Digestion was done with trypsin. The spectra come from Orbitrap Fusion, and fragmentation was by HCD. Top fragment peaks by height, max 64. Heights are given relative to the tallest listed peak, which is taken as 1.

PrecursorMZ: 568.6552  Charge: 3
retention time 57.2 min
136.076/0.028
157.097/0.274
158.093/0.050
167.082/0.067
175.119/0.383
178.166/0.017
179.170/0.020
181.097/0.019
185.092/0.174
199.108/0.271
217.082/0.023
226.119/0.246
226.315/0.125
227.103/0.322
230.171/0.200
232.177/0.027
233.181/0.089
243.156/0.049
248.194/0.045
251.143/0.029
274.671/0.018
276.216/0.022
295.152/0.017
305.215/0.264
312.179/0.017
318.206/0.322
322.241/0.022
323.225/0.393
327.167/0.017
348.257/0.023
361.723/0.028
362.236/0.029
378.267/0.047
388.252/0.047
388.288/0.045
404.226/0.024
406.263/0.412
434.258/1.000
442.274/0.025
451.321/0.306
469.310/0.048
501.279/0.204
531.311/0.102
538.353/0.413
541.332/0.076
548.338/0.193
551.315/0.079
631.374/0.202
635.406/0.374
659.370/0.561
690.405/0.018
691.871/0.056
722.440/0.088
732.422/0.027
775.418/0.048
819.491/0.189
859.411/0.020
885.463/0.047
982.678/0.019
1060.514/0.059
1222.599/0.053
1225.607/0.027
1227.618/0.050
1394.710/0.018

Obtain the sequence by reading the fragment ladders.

Precursor record: m/z 568.6552 | charge 3+ | neutral mass 1702.944 Da.

y ladder, read from the C-terminal end, beginning with water plus a proton (19.018):
y1 451.321: +432.303 = K(+304.21)
y2 538.353: +87.032 = S
y3 635.406: +97.053 = P
y4 722.440: +87.034 = S
y5 819.491: +97.051 = P
MH+ exceeds the last y ion by 884.46, corresponding to a gap that this step does not resolve

The b ladder begins at 1.007 (a proton) and is read from the N-terminus:
b1 434.258: +433.251 = E with the terminal +304.21
b2 531.311: +97.053 = P
b3 659.370: +128.059 = Q
b5 885.463: +226.093 = a gap (could be E + P, in either order)

Putting the steps together: [TMTpro]-EPQ[226.093 Da]PSPSK[TMTpro]. This is not a full sequence.

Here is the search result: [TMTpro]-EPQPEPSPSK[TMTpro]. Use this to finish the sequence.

PE weighs 226.095, for the gap of 226.093.
Calculated mass 1702.939 Da; observed 1702.944 Da.

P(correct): 99%
Ions assigned:
| m/z | ion |
|---|---|
| 157.097 | internal-PS-CO |
| 167.082 | internal-PS-H2O |
| 185.092 | internal-PS |
| 199.108 | internal-PE-CO |
| 226.119 | internal-PQ |
| 227.103 | internal-PE |
| 305.215 | whole tag |
| 318.206 | y3 2+ |
| 361.723 | y4 2+ |
| 406.263 | a1 |
| 434.258 | b1 |
| 451.321 | y1 |
| 531.311 | b2 |
| 538.353 | y2 |
| 631.374 | a3 |
| 635.406 | y3 |
| 659.370 | b3 |
| 722.440 | y4 |
| 819.491 | y5 |
| 885.463 | b5 |